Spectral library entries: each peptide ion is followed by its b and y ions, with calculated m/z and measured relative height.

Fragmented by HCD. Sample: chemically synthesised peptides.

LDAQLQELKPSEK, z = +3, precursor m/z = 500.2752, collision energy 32
  147.1128; 62 <y1+>
  229.1183; 79 <b2+>
  428.2140; 20 <b4+>
  460.2402; 100 <y4+>
  479.7638; 18 <y8++>
  536.3058; 43 <y9++>
  588.3351; 29 <y5+>
  635.8537; 86 <y11++>
  693.3672; 73 <y12++>
  701.4192; 30 <y6+>
  830.4618; 51 <y7+>
  958.5204; 32 <y8+>
  1071.6045; 38 <y9+>

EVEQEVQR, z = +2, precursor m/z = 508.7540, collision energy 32
  175.1190; 32 <y1+>
  229.1183; 22 <b2+>
  266.1479; 1 <y4++>
  303.1775; 60 <y2+>
  330.1772; 3 <y5++>
  358.1609; 2 <b3+>
  394.6985; 1 <y6++>
  402.2459; 55 <y3+>
  444.2327; 1 <y7++>
  486.2195; 1 <b4+>
  531.2885; 75 <y4+>
  615.2620; 1 <b5+>
  659.3471; 68 <y5+>
  714.3304; 1 <b6+>
  788.3897; 100 <y6+>
  887.4581; 3 <y7+>

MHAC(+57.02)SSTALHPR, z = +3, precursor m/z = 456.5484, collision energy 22
  175.1190; 42 <y1+>
  205.1190; 8 <y3++>
  269.1067; 54 <b2+>
  272.1717; 41 <y2+>
  340.1438; 10 <b3+>
  347.7034; 6 <y6++>
  388.1467; 9 <b7++>
  409.2306; 44 <y3+>
  434.7354; 12 <y8++>
  514.7507; 38 <y9++>
  522.3147; 28 <y4+>
  548.7368; 9 <b10++>
  550.2693; 100 <y10++>
  593.3518; 23 <y5+>
  597.2631; 10 <b11++>
  618.7988; 38 <y11++>
  846.3233; 11 <b8+>

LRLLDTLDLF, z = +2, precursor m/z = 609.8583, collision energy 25
  166.0863; 87 <y1+>
  270.1924; 5 <b2+>
  279.1703; 44 <y2+>
  306.1974; 1 <b5++>
  356.7213; 4 <b6++>
  383.2765; 2 <b3+>
  394.1973; 3 <y3+>
  413.2633; 6 <b7++>
  470.7767; 56 <b8++>
  496.3606; 11 <b4+>
  507.2813; 1 <y4+>
  527.3188; 7 <b9++>
  608.3290; 1 <y5+>
  611.3875; 10 <b5+>
  712.4352; 13 <b6+>
  723.3560; 1 <y6+>
  825.5193; 14 <b7+>
  940.5462; 100 <b8+>
  949.5240; 1 <y8+>
  1053.6302; 33 <b9+>
  1105.6252; 1 <y9+>

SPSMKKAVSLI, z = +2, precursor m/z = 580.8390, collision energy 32
  132.1019; 60 <y1+>
  185.0921; 100 <b2+>
  245.1860; 46 <y2+>
  272.1241; 24 <b3+>
  415.2336; 21 <b8++>
  458.7497; 32 <b9++>
  515.2917; 38 <b10++>
  537.3230; 52 <y10++>
  829.4600; 86 <b8+>
  916.4921; 50 <b9+>
  976.5859; 32 <y9+>

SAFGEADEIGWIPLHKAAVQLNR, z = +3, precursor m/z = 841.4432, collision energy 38
  159.0764; 21 <b2+>
  175.1190; 15 <y1+>
  289.1619; 2 <y2+>
  306.1448; 10 <b3+>
  363.1663; 4 <b4+>
  402.2459; 5 <y3+>
  450.2747; 3 <y8++>
  492.2089; 4 <b5+>
  518.8041; 27 <y9++>
  530.3045; 8 <y4+>
  575.3462; 5 <y10++>
  623.8726; 42 <y11++>
  629.3729; 9 <y5+>
  680.4146; 7 <y12++>
  700.4100; 19 <y6+>
  771.4471; 49 <y7+>
  773.4543; 4 <y13++>
  801.9650; 8 <y14++>
  899.5421; 39 <y8+>
  980.5418; 3 <y17++>
  1036.6011; 19 <y9+>
  1109.0924; 2 <y20++>
  1149.6851; 6 <y10+>
  1246.7379; 100 <y11+>
  1359.8219; 10 <y12+>
  1545.9012; 3 <y13+>
  1602.9227; 6 <y14+>

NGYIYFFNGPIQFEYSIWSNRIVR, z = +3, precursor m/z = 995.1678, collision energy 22
  172.0717; 7 <b2+>
  335.1350; 91 <b3+>
  448.2191; 41 <b4+>
  465.7670; 3 <y7++>
  611.2824; 11 <b5+>
  758.3508; 11 <b6+>
  849.4415; 4 <y13++>
  905.4192; 11 <b7+>
  954.5099; 22 <y15++>
  983.0207; 60 <y16++>
  1019.4622; 4 <b8+>
  1040.0421; 51 <y17++>
  1113.5764; 64 <y18++>
  1187.1106; 66 <y19++>
  1268.6422; 100 <y20++>
  1325.1843; 33 <y21++>

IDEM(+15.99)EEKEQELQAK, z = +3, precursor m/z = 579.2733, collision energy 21
  147.1128; 2 <y1+>
  218.1499; 3 <y2+>
  229.1183; 32 <b2+>
  346.2085; 3 <y3+>
  358.1609; 6 <b3+>
  358.7005; 2 <y6++>
  423.2218; 1 <y7++>
  446.1919; 1 <b7++>
  459.2926; 8 <y4+>
  487.2693; 7 <y8++>
  505.1963; 3 <b4+>
  510.7131; 7 <b8++>
  551.7906; 11 <y9++>
  574.7424; 9 <b9++>
  588.3351; 10 <y5+>
  616.3119; 14 <y10++>
  634.2389; 3 <b5+>
  639.2637; 6 <b10++>
  689.8296; 20 <y11++>
  695.8058; 2 <b11++>
  716.3937; 4 <y6+>
  754.3509; 66 <y12++>
  759.8351; 3 <b12++>
  763.2814; 3 <b6+>
  795.3536; 2 <b13++>
  811.8643; 100 <y13++>
  845.4363; 2 <y7+>
  891.3764; 1 <b7+>
  1020.4190; 1 <b8+>
  1102.5739; 1 <y9+>

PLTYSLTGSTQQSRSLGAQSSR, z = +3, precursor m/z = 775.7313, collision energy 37
  175.1190; 27 <y1+>
  211.1441; 85 <b2+>
  262.1510; 6 <y2+>
  312.1918; 48 <b3+>
  349.1830; 8 <y3+>
  475.2551; 2 <b4+>
  477.2416; 6 <y4+>
  524.7783; 4 <y10++>
  548.2787; 7 <y5+>
  562.2871; 4 <b5+>
  588.8076; 5 <y11++>
  605.3002; 26 <y6+>
  652.8369; 5 <y12++>
  703.3608; 10 <y13++>
  718.3842; 14 <y7+>
  746.8768; 11 <y14++>
  775.3875; 60 <y15++>
  804.4048; 7 <b15++>
  805.4163; 28 <y8+>
  825.9113; 86 <y16++>
  860.9468; 2 <b16++>
  882.4534; 46 <y17++>
  925.9694; 100 <y18++>
  1007.5010; 64 <y19++>
  1021.5201; 3 <b10+>
  1032.5215; 8 <b20++>
  1048.5494; 2 <y10+>
  1058.0249; 99 <y20++>
  1114.5669; 31 <y21++>

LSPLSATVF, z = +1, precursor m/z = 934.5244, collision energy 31
  201.1234; 37 <b2+>
  298.1761; 100 <b3+>
  411.2602; 20 <b4+>
  498.2922; 13 <b5+>
  569.3293; 44 <b6+>
  670.3770; 28 <b7+>
  734.4083; 35 <y7+>
  769.4454; 10 <b8+>

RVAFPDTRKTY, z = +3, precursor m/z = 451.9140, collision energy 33
  182.0812; 29 <y1+>
  256.1768; 5 <b2+>
  283.1288; 8 <y2+>
  327.2139; 66 <b3+>
  334.6899; 94 <y5++>
  411.2238; 2 <y3+>
  440.7298; 23 <y7++>
  472.2591; 5 <b8++>
  474.2823; 68 <b4+>
  514.2640; 1 <y8++>
  536.3065; 21 <b9++>
  549.7825; 1 <y9++>
  567.3250; 4 <y4+>
  571.3351; 1 <b5+>
  586.8304; 7 <b10++>
  668.3726; 30 <y5+>
  686.3621; 100 <b6+>
  783.3995; 24 <y6+>
  787.4097; 1 <b7+>
  880.4523; 21 <y7+>
  1027.5208; 1 <y8+>

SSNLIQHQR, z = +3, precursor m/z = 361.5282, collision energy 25
  175.0713; 33 <b2+>
  175.1190; 43 <y1+>
  220.6219; 6 <y3++>
  284.6512; 13 <y4++>
  289.1143; 4 <b3+>
  303.1775; 23 <y2+>
  341.1932; 32 <y5++>
  397.7352; 40 <y6++>
  402.1983; 4 <b4+>
  440.2365; 52 <y3+>
  454.7567; 52 <y7++>
  498.2727; 36 <y8++>
  568.2950; 100 <y4+>
  681.3791; 69 <y5+>
  794.4631; 8 <y6+>

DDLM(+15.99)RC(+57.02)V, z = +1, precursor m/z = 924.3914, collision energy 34
  231.0612; 24 <b2+>
  278.1169; 88 <y2+>
  344.1452; 80 <b3+>
  434.2180; 48 <y3+>
  491.1806; 13 <b4+>
  581.2534; 6 <y4+>
  647.2817; 20 <b5+>
  694.3375; 100 <y5+>
  807.3124; 8 <b6+>
  809.3644; 45 <y6+>